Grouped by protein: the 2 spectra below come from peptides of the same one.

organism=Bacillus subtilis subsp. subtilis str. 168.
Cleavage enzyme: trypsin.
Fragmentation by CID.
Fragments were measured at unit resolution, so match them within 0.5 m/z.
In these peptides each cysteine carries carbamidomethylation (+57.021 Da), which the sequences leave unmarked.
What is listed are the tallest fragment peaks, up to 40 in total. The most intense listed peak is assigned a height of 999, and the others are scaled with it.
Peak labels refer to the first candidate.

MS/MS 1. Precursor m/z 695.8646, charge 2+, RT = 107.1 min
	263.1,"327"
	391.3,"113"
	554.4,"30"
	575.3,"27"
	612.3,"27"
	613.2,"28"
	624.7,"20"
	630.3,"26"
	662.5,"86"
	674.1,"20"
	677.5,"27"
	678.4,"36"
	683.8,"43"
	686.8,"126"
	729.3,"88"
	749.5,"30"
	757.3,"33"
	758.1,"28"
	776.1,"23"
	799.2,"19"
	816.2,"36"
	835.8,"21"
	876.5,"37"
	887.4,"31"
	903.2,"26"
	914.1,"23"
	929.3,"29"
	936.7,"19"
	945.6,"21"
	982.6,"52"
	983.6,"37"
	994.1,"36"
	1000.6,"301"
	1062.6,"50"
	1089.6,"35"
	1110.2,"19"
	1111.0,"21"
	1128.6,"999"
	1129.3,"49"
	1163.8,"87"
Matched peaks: 263.1 -> y2; 391.3 -> y3; 575.3 -> y5; 662.5 -> y6; 876.5 -> y8; 1062.6 -> y10; 1163.8 -> y11; 630.3 -> b6; 729.3 -> b7; 887.4 -> b9; 1000.6 -> b10; 1128.6 -> b11; 612.3 -> b6-H2O; 613.2 -> b6-NH3; 982.6 -> b10-H2O; 686.8 -> prec-H2O++
Match: NLTDADVSALKPF
ID confidence: very high

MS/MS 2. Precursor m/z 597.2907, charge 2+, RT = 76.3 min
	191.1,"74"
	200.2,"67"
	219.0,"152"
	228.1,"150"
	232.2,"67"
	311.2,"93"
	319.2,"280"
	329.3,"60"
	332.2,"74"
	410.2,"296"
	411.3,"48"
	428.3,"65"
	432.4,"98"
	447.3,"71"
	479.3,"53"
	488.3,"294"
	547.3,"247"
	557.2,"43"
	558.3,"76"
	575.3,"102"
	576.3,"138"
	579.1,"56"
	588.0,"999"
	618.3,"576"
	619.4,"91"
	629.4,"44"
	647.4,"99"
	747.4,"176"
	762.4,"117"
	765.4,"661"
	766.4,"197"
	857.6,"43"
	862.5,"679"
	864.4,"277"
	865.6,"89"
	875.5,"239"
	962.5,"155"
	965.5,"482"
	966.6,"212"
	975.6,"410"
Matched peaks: 232.2 -> y2; 319.2 -> y3; 432.4 -> y4; 547.3 -> y5; 618.3 -> y6; 747.4 -> y7; 862.5 -> y8; 975.6 -> y9; 488.3 -> y9++; 219.0 -> b2; 332.2 -> b3; 447.3 -> b4; 576.3 -> b5; 647.4 -> b6; 762.4 -> b7; 875.5 -> b8; 962.5 -> b9; 479.3 -> y9-H2O++; 558.3 -> b5-H2O; 629.4 -> b6-H2O; 857.6 -> b8-H2O; 191.1 -> a2; 588.0 -> prec-H2O++; 619.4 -> y6 iso1
Match: AFIDEADISGR
ID confidence: high

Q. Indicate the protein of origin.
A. Aminomethyltransferase (gcvT, P54378).

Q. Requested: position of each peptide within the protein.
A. NLTDADVSALKPF (157-169), AFIDEADISGR (170-180).

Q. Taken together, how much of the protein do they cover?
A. Out of 362 residues, 24; that is 7%.